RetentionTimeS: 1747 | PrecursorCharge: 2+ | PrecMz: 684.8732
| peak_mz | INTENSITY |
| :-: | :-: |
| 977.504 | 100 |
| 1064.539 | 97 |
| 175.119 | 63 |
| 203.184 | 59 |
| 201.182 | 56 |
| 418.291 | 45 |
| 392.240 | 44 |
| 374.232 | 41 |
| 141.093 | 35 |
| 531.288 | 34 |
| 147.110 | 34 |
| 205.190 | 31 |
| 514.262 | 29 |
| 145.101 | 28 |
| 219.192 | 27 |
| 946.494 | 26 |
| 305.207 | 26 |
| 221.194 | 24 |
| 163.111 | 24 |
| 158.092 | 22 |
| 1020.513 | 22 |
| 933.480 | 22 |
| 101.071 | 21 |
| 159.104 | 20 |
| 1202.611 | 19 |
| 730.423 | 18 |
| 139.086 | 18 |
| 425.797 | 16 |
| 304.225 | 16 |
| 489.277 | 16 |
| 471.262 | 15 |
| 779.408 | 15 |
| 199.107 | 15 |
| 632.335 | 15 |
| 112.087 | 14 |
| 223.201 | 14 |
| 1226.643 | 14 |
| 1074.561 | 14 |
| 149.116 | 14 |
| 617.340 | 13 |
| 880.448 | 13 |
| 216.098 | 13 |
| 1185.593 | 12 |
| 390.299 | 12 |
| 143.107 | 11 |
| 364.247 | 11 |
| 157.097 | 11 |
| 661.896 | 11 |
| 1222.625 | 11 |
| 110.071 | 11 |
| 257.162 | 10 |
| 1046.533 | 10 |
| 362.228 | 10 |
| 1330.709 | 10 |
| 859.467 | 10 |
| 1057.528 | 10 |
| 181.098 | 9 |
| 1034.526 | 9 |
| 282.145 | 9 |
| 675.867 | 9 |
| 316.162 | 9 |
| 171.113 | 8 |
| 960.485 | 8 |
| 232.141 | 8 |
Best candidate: [iTRAQ8plex]-SPTFTPTTGR
Conf.: 99%
Mods: an iTRAQ 8-plex tag on the N-terminus
Precursor error: -2.4 ppm
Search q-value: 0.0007
Measured neutral mass: 1367.732 Da
Stretches of unproven order: P6-T8
Peak annotations:
imm(R-NH3) 112.087
y1-NH3 158.092
y1 175.119
y2 232.141
y3-NH3 316.162
a1 364.247
b1 392.240
y5-NH3 514.262
y5 531.288
y6 632.335
p-H2O++ 675.867
y7 779.408
y8 880.448
y9-NH3 960.485
y9 977.504
Probable co-eluting peptide: [iTRAQ8plex]-LK[iTRAQ8plex]QQSELQSQVR/3 at m/z 684.74, with y4 489.277, y5 617.340, y6 730.423, y7 859.467, y8 946.494, y10 1202.611

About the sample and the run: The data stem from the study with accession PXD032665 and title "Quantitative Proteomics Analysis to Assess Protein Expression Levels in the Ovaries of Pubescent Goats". The analysed material came from Capra hircus. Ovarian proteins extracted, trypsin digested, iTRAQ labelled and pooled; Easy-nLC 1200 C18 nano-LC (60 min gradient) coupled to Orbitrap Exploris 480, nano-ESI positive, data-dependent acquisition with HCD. Experimental condition: strain: Anhui white goat; material: ovary; itraq mix: prepubertal and pubertal ovaries. Cleaved with trypsin.